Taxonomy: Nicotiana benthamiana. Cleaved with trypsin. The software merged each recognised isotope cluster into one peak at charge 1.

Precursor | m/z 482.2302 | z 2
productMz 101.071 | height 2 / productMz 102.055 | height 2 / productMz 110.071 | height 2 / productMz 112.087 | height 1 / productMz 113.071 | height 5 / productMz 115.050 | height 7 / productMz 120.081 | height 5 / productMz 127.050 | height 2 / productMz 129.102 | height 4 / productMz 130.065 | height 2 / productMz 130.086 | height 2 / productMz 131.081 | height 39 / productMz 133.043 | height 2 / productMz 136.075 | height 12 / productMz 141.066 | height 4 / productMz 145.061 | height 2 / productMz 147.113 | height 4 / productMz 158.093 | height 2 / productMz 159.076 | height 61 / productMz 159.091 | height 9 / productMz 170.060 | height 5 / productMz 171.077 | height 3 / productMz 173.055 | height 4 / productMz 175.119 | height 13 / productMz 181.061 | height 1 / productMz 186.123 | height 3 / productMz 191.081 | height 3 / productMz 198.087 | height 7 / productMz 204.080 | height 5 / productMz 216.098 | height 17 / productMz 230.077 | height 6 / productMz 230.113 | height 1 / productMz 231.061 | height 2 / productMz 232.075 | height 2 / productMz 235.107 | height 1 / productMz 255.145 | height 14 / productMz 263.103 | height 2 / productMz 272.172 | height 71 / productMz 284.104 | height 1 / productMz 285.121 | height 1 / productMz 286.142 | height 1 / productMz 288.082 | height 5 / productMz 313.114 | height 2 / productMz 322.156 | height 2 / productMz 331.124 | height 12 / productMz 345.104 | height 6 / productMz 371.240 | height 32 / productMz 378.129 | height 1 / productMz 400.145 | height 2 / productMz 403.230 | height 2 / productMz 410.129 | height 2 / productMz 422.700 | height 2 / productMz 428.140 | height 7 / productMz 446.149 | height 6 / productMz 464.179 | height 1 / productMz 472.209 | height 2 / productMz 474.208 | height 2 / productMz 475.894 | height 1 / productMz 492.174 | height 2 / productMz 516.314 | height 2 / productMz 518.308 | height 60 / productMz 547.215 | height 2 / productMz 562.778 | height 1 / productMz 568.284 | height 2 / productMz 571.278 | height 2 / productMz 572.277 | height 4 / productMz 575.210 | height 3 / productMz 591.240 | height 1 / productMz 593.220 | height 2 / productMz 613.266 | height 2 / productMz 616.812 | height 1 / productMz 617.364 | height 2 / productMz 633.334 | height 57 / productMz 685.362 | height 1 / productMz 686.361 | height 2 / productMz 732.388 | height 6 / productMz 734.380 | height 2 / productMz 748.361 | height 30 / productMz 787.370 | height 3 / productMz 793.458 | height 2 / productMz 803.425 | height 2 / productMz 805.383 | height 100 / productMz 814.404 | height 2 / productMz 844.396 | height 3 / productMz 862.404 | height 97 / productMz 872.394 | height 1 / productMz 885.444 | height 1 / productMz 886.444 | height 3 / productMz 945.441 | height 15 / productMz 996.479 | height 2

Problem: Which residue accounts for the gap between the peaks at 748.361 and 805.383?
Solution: The step is 57.022; glycine (G) has residue mass 57.021 and matches it.

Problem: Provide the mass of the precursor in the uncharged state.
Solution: It comes to 962.446 Da, via (m/z − 1.00728) × 2.

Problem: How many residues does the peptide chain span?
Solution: The peptide has 9 residues.

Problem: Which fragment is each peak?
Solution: 805.38 -> y7, 862.40 -> y8, 272.17 -> y2, 159.08 -> b2, 518.31 -> y4, 633.33 -> y5, 131.08 -> a2, 371.24 -> y3, 748.36 -> y6, 216.10 -> b3, 255.15 -> y2-NH3, 175.12 -> y1, 331.12 -> b4, 115.05 -> internal GG, 198.09 -> b3-H2O, 428.14 -> b5-H2O, 345.10 -> internal GGDD, 446.15 -> b5, 230.08 -> internal GGD, 288.08 -> internal GDD, 120.08 -> Imm-F, 173.06 -> internal GD, 141.07 -> b2-H2O, 575.21 -> b6-H2O, 844.40 -> y8-H2O, 787.37 -> y7-H2O, 593.22 -> b6, 158.09 -> y1-NH3, 313.11 -> b4-H2O, 263.10 -> internal DF, 145.06 -> internal GD-CO, 422.70 -> y8-H2O^2+, 231.06 -> internal DD, 235.11 -> internal DF-CO, 378.13 -> internal DDF, 112.09 -> Imm-R-NH3

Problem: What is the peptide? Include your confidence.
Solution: TGGDDFVPR (99%)

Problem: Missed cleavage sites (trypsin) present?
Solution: No, none.

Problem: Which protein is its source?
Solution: Protein argonaute 4-like (LOC104233311, A0A1U7X5P4, Nicotiana sylvestris), residues 463 to 471 (shared; other genes: 4).